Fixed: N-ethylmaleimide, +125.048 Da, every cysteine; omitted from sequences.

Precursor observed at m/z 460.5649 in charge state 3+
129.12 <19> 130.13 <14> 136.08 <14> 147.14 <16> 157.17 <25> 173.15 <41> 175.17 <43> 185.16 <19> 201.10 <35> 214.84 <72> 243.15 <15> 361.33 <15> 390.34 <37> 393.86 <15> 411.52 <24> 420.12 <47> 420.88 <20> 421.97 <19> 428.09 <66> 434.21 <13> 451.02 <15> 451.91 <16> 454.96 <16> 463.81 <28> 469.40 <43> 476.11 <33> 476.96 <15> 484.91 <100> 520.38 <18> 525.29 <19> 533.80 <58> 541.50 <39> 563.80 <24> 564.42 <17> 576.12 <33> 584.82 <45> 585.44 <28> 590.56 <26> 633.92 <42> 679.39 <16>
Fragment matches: y1 = 175.17, y3 = 361.33, y7^2+ = 428.09, y9^2+ = 533.80, y10^2+ = 590.56, b2 = 201.10, b5 = 525.29, y1-18 = 157.17, a2 = 173.15, precursor-18^3+ = 454.96, immonium Y = 136.08
Candidate: SLLPNYTTEGER
Assignment confidence: high, 95%
Modified residues: none; Calculated mass: 1378.6729 Da; Precursor error: +0.0 ppm; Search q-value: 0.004; From protein: Ribosome quality control complex subunit TCF25 (Tcf25, Q8R3L2); Location: 616-627; Protein's organism: Mus musculus; Neutral mass: 1378.673 Da; Order not fixed by the main ion series: S1-L2, P4-N5, Y6-E9, G10-E11

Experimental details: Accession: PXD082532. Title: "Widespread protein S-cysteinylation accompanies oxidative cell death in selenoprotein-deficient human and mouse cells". The study's record names Homo sapiens and Mus musculus. Sample details: extract: in-gel tryptic digest. For digestion, trypsin was used. Spectra were acquired by HCD fragmentation; the instrument was Orbitrap Fusion Lumos. Fragment tolerance: 0.5 m/z.